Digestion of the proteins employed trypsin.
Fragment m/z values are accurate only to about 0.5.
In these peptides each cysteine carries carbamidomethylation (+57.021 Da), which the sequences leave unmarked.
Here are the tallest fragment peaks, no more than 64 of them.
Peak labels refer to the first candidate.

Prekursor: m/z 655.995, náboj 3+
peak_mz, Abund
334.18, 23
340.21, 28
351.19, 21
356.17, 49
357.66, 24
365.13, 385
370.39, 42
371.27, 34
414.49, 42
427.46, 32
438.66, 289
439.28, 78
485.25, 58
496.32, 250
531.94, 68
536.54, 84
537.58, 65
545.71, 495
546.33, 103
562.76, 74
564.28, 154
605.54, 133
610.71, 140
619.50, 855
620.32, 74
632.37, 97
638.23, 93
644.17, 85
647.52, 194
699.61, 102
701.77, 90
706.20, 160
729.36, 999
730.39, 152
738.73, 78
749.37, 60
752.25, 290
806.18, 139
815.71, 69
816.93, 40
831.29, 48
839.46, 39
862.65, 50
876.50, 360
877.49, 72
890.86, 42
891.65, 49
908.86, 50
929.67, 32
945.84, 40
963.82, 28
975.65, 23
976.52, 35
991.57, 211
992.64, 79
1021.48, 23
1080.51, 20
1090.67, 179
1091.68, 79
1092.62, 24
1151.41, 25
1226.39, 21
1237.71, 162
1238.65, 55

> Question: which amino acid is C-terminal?
R, arginine.

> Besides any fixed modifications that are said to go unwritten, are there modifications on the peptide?
Yes, it is modified: a heavy SILAC label on R1 and a heavy SILAC label on R15.

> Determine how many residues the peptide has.
15 residues long.

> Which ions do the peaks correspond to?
{"356.17": "y3", "485.25": "y4", "632.37": "y5", "729.36": "y6", "365.13": "y6++", "876.50": "y7", "438.66": "y7++", "975.65": "y8", "862.65": "b6", "991.57": "b7", "496.32": "b7++", "1090.67": "b8", "545.71": "b8++", "1237.71": "b9", "619.50": "b9++", "806.18": "b12++", "730.39": "y6 M+1", "877.49": "y7 M+1", "992.64": "b7 M+1", "1091.68": "b8 M+1", "1238.65": "b9 M+1"}

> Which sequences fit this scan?
- R(+10)QQIYYEVFPFEGNR(+10), probability 99%